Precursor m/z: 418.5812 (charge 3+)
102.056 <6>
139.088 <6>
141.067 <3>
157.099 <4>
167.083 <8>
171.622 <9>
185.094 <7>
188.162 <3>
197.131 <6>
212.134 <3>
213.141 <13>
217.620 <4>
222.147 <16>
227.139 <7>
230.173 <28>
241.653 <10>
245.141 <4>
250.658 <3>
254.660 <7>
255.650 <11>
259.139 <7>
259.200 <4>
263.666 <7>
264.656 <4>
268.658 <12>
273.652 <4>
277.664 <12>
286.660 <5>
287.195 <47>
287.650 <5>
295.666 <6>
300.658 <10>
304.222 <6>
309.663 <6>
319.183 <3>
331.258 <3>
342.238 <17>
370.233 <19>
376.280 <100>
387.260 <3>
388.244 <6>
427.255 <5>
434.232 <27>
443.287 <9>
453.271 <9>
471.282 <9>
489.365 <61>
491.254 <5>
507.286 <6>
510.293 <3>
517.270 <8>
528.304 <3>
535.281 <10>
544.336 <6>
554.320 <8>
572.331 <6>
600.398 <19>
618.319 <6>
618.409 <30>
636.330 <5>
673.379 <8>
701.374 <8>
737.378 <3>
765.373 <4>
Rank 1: (tmt)-GM(ox)TTELK(tmt) [very strong, 99%]
Mods: a TMT 6/10/11-plex tag on the N-terminus, oxidation on M2 and a TMT 6/10/11-plex tag on K7 | Chemical formula: C48[13C]8H98N10[15N]2O17S | Calculated mass: 1252.7103 Da | Intensity explained: 58% | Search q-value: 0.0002 | Residues the ladder does not order: none
Fragment matches: imm(E) 102.06; whole tag 230.17; a1+ 259.20; b1+ 287.20; b2-CH4SO+ 370.23; y1+ 376.28; b2+ 434.23; b3-CH4SO+ 471.28; y2+ 489.37; a3+ 507.29; b3-H2O+ 517.27; b3+ 535.28; b4-CH4SO+ 572.33; y3-H2O+ 600.40; b4-H2O+ 618.32; y3+ 618.41; b4+ 636.33; b5-CH4SO+ 701.37; a5+ 737.38; b5+ 765.37

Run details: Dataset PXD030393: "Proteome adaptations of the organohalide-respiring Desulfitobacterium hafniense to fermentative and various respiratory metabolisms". The specimen is from Desulfitobacterium hafniense DCB-2. Digestion of the proteins employed trypsin. Instrument used: Orbitrap Fusion Lumos. Fragmentation used: HCD.